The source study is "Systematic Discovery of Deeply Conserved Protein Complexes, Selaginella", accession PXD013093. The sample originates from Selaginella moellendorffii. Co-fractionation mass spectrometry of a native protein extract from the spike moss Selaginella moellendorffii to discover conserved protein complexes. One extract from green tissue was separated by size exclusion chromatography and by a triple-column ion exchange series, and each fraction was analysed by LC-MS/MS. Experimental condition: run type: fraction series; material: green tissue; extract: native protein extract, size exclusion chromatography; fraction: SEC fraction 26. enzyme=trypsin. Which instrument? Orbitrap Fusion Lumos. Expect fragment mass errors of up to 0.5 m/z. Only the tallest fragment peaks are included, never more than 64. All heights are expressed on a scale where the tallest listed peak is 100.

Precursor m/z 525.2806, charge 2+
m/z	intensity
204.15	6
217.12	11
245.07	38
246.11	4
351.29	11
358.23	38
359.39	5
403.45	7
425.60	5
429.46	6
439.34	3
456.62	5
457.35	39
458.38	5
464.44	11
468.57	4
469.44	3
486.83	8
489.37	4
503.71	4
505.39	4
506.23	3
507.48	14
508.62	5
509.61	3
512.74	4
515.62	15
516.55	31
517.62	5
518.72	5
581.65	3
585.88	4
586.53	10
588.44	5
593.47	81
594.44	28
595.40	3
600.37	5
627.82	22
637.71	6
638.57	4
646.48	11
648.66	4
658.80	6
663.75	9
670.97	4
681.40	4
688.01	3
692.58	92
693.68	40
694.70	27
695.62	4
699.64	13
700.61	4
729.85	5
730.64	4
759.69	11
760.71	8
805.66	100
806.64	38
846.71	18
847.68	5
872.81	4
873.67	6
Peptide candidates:
1. DELVELFGK (0.99)
Elemental formula: C48H76N10O16
Calculated monoisotopic mass: 1048.5441 Da
Bonds covered: 6 of 8
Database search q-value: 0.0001
Taxon: Selaginella moellendorffii
Observed mass: 1048.547 Da
Interpreted peaks:
204.15	6	y(2)
217.12	11	a(2)
245.07	38	b(2)
246.11	4	n/a
351.29	11	y(3)
358.23	38	b(3)
359.39	5	b(3) iso1
403.45	7	n/a
425.60	5	n/a
429.46	6	n/a
439.34	3	b(4)-H2O
456.62	5	n/a
457.35	39	b(4)
458.38	5	b(4) iso1
464.44	11	y(4)
468.57	4	n/a
469.44	3	n/a
486.83	8	n/a
489.37	4	n/a
503.71	4	n/a
505.39	4	n/a
506.23	3	n/a
507.48	14	n/a
508.62	5	n/a
509.61	3	n/a
512.74	4	n/a
515.62	15	n/a
516.55	31	prec-H2O 2+
517.62	5	n/a
518.72	5	n/a
581.65	3	n/a
585.88	4	n/a
586.53	10	b(5)
588.44	5	n/a
593.47	81	y(5)
594.44	28	y(5) iso1
595.40	3	n/a
600.37	5	n/a
627.82	22	n/a
637.71	6	n/a
638.57	4	n/a
646.48	11	n/a
648.66	4	n/a
658.80	6	n/a
663.75	9	n/a
670.97	4	n/a
681.40	4	b(6)-H2O
688.01	3	n/a
692.58	92	y(6)
693.68	40	y(6) iso1
694.70	27	n/a
695.62	4	n/a
699.64	13	b(6)
700.61	4	b(6) iso1
729.85	5	n/a
730.64	4	n/a
759.69	11	n/a
760.71	8	n/a
805.66	100	y(7)
806.64	38	y(7) iso1
846.71	18	b(7)
847.68	5	b(7) iso1
872.81	4	n/a
873.67	6	n/a